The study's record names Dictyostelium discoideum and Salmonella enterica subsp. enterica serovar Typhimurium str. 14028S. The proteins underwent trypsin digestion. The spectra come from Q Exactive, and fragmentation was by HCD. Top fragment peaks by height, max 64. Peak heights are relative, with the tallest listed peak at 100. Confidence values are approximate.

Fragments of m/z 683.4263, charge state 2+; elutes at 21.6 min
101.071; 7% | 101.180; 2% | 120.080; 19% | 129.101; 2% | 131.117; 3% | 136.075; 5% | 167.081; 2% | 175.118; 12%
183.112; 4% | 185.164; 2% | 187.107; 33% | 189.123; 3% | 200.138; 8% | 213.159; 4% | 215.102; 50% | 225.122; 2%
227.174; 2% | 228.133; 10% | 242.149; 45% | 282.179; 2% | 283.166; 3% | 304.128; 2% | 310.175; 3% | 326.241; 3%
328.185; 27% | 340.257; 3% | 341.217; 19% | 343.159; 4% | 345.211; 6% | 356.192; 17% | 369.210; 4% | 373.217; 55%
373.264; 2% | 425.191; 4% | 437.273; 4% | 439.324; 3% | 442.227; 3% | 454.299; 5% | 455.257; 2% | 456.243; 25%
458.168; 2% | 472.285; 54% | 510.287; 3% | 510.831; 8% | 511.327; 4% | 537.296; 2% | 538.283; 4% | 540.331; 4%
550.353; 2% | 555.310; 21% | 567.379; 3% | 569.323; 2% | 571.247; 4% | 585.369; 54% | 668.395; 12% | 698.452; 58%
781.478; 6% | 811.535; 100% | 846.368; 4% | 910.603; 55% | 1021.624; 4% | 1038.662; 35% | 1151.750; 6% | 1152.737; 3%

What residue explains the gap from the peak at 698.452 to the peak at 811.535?
The distance between the peaks is 113.083, which fits the residue mass of leucine or isoleucine (L/I), 113.084.

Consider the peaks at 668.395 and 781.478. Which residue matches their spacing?
The residue matching the gap of 113.083 is leucine or isoleucine (L/I), residue mass 113.084.

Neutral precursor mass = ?
The value is 1364.838 Da, the product of (m/z − 1.00728) and 2.

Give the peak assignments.
m/z 811.535: y7
m/z 698.452: y6
m/z 910.603: y8
m/z 373.217: y3
m/z 585.369: y5
m/z 472.285: y4
m/z 215.102: b2
m/z 242.149: internal IQ
m/z 1038.662: y9
m/z 187.107: a2
m/z 328.185: b3
m/z 456.243: b4
m/z 555.310: b5
m/z 341.217: y6-NH3^2
m/z 356.192: y3-NH3
m/z 175.118: y1
m/z 668.395: b6
m/z 228.133: internal QV
m/z 510.831: y9-H2O^2
m/z 200.138: internal QV-CO
m/z 101.071: immonium Q
m/z 1151.750: y10
m/z 781.478: b7
m/z 454.299: internal IQVL
m/z 511.327: y9-NH3^2
m/z 538.283: b5-NH3
m/z 213.159: internal VI
m/z 439.324: internal VLIL
m/z 340.257: internal LIL
m/z 326.241: internal VLI
m/z 310.175: b3-H2O
m/z 537.296: b5-H2O
m/z 227.174: internal LI
m/z 455.257: y4-NH3
m/z 185.164: internal VI-CO

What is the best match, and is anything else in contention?
* DVIQVLILVPTR: 0.99

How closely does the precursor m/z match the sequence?
A theoretical m/z of 683.4268 puts the error at -0.8 ppm.